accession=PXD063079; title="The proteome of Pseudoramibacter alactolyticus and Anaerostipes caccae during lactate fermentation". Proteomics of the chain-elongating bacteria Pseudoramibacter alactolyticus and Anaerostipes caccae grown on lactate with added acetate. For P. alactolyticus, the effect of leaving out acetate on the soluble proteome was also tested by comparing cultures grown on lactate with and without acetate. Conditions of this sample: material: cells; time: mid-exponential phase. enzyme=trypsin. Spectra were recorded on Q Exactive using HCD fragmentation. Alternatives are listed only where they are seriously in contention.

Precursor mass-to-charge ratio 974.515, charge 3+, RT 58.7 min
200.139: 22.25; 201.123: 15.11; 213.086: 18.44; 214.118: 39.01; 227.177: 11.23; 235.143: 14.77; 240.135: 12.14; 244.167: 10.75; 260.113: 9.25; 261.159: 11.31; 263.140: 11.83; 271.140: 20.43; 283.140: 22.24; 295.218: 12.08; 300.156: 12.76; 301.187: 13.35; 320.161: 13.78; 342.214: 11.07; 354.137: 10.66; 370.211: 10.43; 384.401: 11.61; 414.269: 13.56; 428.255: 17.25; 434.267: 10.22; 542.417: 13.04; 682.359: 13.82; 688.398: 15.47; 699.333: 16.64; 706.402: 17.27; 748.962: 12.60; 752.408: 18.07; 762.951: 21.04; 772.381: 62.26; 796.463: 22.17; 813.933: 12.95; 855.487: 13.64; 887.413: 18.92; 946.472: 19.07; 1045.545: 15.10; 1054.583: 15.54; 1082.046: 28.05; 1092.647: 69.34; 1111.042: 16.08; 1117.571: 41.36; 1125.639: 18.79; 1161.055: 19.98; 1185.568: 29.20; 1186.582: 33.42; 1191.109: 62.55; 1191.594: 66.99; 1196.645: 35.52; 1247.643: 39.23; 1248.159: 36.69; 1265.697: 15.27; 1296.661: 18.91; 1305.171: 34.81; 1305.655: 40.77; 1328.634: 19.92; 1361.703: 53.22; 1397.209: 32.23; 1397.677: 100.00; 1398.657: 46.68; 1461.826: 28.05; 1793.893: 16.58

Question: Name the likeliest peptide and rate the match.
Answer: KALDLFANVRPVSIPDQGIDWTFYR [high]

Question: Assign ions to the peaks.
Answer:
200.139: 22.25 b2; 201.123: 15.11 unassigned; 213.086: 18.44 unassigned; 214.118: 39.01 unassigned; 227.177: 11.23 unassigned; 235.143: 14.77 unassigned; 240.135: 12.14 unassigned; 244.167: 10.75 unassigned; 260.113: 9.25 unassigned; 261.159: 11.31 unassigned; 263.140: 11.83 unassigned; 271.140: 20.43 unassigned; 283.140: 22.24 unassigned; 295.218: 12.08 b3-H2O; 300.156: 12.76 internal ALD; 301.187: 13.35 unassigned; 320.161: 13.78 unassigned; 342.214: 11.07 unassigned; 354.137: 10.66 unassigned; 370.211: 10.43 unassigned; 384.401: 11.61 unassigned; 414.269: 13.56 unassigned; 428.255: 17.25 b4; 434.267: 10.22 unassigned; 542.417: 13.04 unassigned; 682.359: 13.82 unassigned; 688.398: 15.47 b6; 699.333: 16.64 y11++; 706.402: 17.27 b13++; 748.962: 12.60 unassigned; 752.408: 18.07 unassigned; 762.951: 21.04 b14++; 772.381: 62.26 y5; 796.463: 22.17 unassigned; 813.933: 12.95 unassigned; 855.487: 13.64 b8-H2O; 887.413: 18.92 y6; 946.472: 19.07 unassigned; 1045.545: 15.10 unassigned; 1054.583: 15.54 unassigned; 1082.046: 28.05 y18++; 1092.647: 69.34 unassigned; 1111.042: 16.08 unassigned; 1117.571: 41.36 y19++; 1125.639: 18.79 unassigned; 1161.055: 19.98 unassigned; 1185.568: 29.20 y9; 1186.582: 33.42 unassigned; 1191.109: 62.55 y20++; 1191.594: 66.99 unassigned; 1196.645: 35.52 unassigned; 1247.643: 39.23 y21++; 1248.159: 36.69 unassigned; 1265.697: 15.27 unassigned; 1296.661: 18.91 y22-NH3++; 1305.171: 34.81 y22++; 1305.655: 40.77 unassigned; 1328.634: 19.92 unassigned; 1361.703: 53.22 y23++; 1397.209: 32.23 y24++; 1397.677: 100.00 unassigned; 1398.657: 46.68 unassigned; 1461.826: 28.05 unassigned; 1793.893: 16.58 y15

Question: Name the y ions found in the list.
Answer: y5, y6, y9, y11, y15, y18, y19, y20, y21, y22, y23 and y24.

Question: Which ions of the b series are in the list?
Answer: b2, b4, b6, b13 and b14.

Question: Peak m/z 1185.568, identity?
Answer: Ion: y9. m/z: 1185.568. Corresponds to the last 9 residues (QGIDWTFYR), charge 1+.

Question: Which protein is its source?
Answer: Dehydrogenase, isocitrate/isopropylmalate family (HMP0721_0767, E6MFI4, Pseudoramibacter alactolyticus), residues 146 to 170.